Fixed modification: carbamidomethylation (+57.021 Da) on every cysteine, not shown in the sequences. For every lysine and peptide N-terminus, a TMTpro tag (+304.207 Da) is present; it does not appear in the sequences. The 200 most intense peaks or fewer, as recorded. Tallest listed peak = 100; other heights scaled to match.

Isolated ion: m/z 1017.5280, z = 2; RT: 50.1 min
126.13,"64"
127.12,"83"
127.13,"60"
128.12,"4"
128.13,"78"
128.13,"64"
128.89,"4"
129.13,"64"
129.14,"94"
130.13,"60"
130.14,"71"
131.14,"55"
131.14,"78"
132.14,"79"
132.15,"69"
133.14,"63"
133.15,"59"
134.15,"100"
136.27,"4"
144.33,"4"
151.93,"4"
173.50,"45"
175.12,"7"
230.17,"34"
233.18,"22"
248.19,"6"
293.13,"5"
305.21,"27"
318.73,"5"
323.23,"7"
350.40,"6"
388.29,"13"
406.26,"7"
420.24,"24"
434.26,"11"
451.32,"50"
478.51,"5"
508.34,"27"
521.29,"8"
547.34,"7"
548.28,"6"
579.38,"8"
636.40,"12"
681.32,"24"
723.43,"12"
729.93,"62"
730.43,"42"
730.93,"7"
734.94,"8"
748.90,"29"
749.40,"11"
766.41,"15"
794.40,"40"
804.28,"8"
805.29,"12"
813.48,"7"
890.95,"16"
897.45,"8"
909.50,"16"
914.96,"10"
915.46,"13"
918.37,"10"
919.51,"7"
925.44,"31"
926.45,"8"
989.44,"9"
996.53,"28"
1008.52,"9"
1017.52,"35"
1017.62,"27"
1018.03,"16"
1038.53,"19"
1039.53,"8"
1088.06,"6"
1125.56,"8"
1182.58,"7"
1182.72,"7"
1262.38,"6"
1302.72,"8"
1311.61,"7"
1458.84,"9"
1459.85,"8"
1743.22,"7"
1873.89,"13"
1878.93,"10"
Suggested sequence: DTCIMISGESGAGK [99%]
Formula: C72[13C]14H146N18[15N]4O29S2; Calculated mass: 2033.0419 Da; Explained intensity: 74%; Backbone bonds with an ion: 13 of 13; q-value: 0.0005; Protein match: Unconventional myosin-Id (Myo1d, Q63357); Location: 95-108; Neutral mass: 2033.041 Da
Identified fragments:
y1 451.32
y2 508.34
y3 579.38
y4 636.40
y5 723.43
y7 909.50
y8 996.53
b1 420.24
b2 521.29
b3 681.32
b4 794.40
b5 925.44
b6 1038.53
b7 1125.56
b8 1182.58
a4 766.41
a5 897.45
precursor-H2O++ 1008.52
precursor++ 1017.52
intact tag 305.21
tag reporter 126.13
tag reporter 127.12
tag reporter 127.13
tag reporter 128.13
tag reporter 128.13
tag reporter 129.13
tag reporter 129.14
tag reporter 130.13
tag reporter 130.14
tag reporter 131.14
tag reporter 131.14
tag reporter 132.14
tag reporter 132.15
tag reporter 133.14
tag reporter 133.15
tag reporter 134.15
b5 isotope 926.45
precursor++ isotope 1018.03
b6 isotope 1039.53

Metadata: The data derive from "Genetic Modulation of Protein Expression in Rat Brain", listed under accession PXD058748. organism=Rattus norvegicus. Sample conditions: material: whole brain. The enzyme used for digestion was trypsin. Spectra from Orbitrap Fusion, fragmentation method HCD.